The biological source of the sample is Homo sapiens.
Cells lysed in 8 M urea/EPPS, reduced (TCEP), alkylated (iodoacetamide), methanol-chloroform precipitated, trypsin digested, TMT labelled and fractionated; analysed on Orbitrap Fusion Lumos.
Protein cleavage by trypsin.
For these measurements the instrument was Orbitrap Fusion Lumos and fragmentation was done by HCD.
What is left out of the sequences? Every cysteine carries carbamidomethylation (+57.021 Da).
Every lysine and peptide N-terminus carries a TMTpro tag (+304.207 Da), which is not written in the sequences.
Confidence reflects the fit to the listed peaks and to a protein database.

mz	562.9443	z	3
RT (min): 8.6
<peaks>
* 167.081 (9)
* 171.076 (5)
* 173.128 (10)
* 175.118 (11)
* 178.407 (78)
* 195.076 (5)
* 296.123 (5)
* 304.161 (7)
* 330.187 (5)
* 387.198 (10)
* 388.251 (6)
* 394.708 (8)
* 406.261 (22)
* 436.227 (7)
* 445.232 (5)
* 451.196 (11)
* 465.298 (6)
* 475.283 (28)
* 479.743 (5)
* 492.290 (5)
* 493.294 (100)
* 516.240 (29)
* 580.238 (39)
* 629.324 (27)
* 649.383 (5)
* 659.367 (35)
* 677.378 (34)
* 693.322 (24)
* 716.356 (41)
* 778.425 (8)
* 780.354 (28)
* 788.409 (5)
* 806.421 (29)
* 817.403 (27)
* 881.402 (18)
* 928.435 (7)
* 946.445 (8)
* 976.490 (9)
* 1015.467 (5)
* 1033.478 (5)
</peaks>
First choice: TSPSETSLEM(+15.99)ER - firm
PTMs: oxidation on M10 | Elemental formula: C62[13C]7H116N16[15N]2O28S | Calculated mass: 1685.8103 Da | Error: +0.5 ppm | Protein's organism: Homo sapiens | Observed mass: 1685.811 Da
Peak labels: {"y1": 175.118, "y2": 304.161, "y3-CH4SO": 387.198, "b1": 406.261, "y3": 451.196, "a2": 465.298, "b2-H2O": 475.283, "b2": 493.294, "y4-CH4SO": 516.240, "y4": 580.238, "y5-CH4SO": 629.324, "a4": 649.383, "b4-H2O": 659.367, "b4": 677.378, "y5": 693.322, "y6-CH4SO": 716.356, "a5": 778.425, "y6": 780.354, "b5-H2O": 788.409, "b5": 806.421, "y7-CH4SO": 817.403, "y7": 881.402, "y8-CH4SO": 946.445, "b7-H2O": 976.490, "y9-CH4SO": 1033.478}